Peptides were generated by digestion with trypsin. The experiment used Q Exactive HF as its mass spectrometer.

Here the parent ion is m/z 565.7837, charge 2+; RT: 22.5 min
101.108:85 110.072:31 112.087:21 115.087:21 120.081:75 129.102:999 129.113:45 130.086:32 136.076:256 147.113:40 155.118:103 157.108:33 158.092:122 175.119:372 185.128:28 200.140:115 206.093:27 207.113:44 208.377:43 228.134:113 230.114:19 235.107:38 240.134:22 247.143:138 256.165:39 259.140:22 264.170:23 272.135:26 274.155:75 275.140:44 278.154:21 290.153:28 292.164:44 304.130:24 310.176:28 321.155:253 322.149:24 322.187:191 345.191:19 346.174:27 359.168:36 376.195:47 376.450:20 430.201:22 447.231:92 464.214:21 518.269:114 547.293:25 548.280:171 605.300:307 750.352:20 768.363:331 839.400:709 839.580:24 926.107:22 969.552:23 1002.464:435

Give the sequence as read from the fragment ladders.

The precursor at m/z 565.7837 with charge 2+ has a neutral mass of 1129.553 Da.

y series read C-terminus first; origin at water plus a proton (19.018):
y1 175.119: +156.101 = R
y ion 376.195: +201.076 = tentatively N + S, order unknown
y ion 447.231: +71.036 = A
y ion 518.269: +71.038 = A
y ion 605.300: +87.031 = S
y ion 768.363: +163.063 = Y
y ion 839.400: +71.037 = A
y ion 1002.464: +163.064 = Y
Beyond the last y ion, up to the whole peptide (MH+): 128.10 = K

These steps get as far as KYAYSAA{201.076}R, leaving the gaps open.

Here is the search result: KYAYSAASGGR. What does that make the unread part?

The gap of 201.076 is SGG, calculated 201.075.
Whole peptide: calculated 1129.552 Da, measured 1129.553.

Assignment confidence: near certain, 99%
What each peak is: 839.400 is y9; 1002.464 is y10; 175.119 is y1; 768.363 is y8; 605.300 is y7; 136.076 is immonium Y; 158.092 is y1-NH3; 518.269 is y6; 447.231 is y5; 101.108 is a1; 274.155 is b2-H2O; 376.195 is y4; 129.113 is immonium R; 275.140 is b2-NH3; 292.164 is b2; 207.113 is int(YA-CO); 235.107 is int(YA); 359.168 is y4-NH3; 157.108 is y1-H2O; 346.174 is b3-NH3; 272.135 is y3-NH3; 264.170 is a2; 430.201 is y5-NH3; 112.087 is immonium R-NH3; 750.352 is y8-H2O; 230.114 is int(SAA); 345.191 is b3-H2O